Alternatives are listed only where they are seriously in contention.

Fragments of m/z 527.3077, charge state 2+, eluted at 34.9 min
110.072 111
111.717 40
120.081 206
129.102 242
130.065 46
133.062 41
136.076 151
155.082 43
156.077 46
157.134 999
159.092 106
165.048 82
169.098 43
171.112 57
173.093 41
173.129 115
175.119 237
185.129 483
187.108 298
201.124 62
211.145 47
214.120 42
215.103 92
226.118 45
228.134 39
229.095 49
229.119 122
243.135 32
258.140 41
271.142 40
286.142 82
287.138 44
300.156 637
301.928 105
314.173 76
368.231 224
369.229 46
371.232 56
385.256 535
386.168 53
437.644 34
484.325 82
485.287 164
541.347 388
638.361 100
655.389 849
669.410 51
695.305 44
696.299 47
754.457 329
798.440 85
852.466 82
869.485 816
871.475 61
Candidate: ALDVNGVPLR (medium) / AIDVNGVPLR (very low)
Peak identities for the leading candidate: 175.12 -> y1; 385.26 -> y3; 484.33 -> y4; 541.35 -> y5; 655.39 -> y6; 754.46 -> y7; 869.49 -> y8; 185.13 -> b2; 300.16 -> b3; 368.23 -> y3-NH3; 638.36 -> y6-NH3; 852.47 -> y8-NH3; 157.13 -> a2; 187.11 -> int(DV-CO); 201.12 -> int(LD-CO); 211.15 -> int(PL); 214.12 -> int(VN); 215.10 -> int(DV); 229.12 -> int(LD); 271.14 -> int(VNG); 386.17 -> int(DVNG)

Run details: Protease used: trypsin. Peptides were fragmented with HCD and the spectra were recorded on Q Exactive.